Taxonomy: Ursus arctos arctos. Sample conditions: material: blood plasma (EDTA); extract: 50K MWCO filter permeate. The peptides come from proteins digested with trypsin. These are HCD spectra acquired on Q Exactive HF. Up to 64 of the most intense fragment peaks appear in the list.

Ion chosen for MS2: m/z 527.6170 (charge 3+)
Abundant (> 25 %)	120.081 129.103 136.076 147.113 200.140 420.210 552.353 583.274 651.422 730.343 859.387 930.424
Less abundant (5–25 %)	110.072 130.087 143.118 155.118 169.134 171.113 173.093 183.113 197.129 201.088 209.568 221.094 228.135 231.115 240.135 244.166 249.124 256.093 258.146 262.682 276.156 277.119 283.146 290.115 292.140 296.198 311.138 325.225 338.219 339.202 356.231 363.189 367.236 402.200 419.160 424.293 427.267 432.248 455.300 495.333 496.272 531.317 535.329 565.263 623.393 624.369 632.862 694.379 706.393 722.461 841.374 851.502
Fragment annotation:
- 147.113: y1
- 276.156: y2
- 363.189: y3
- 420.210: y4
- 583.274: y5
- 292.140: y5(2+)
- 730.343: y6
- 859.387: y7
- 930.424: y8
- 228.135: b2
- 356.231: b3
- 552.353: b5
- 651.422: b6
- 722.461: b7
- 851.502: b8
- 129.103: y1-H2O
- 130.087: y1-NH3
- 258.146: y2-H2O
- 173.093: y3-H2O(2+)
- 402.200: y4-H2O
- 565.263: y5-H2O
- 841.374: y7-H2O
- 338.219: b3-H2O
- 339.202: b3-NH3
- 535.329: b5-NH3
- 200.140: a2
- 143.118: int VA-CO
- 169.134: int PV-CO
- 171.113: int VA
- 197.129: int PV
- 201.088: int AE
- 221.094: int YG
- 249.124: int EF-CO
- 277.119: int EF
- 283.146: int FY-CO
- 296.198: int PVV
- 311.138: int FY
- 325.225: int KPV
- 367.236: int PVVA
- 424.293: int KPVV
- 120.081: Imm-F
- 136.076: Imm-Y
Top hit: NLKPVVAEFYGSEK (confidence 0.99)
Modifications: none | Formula: C73H113N17O22 | Error: +2.9 ppm | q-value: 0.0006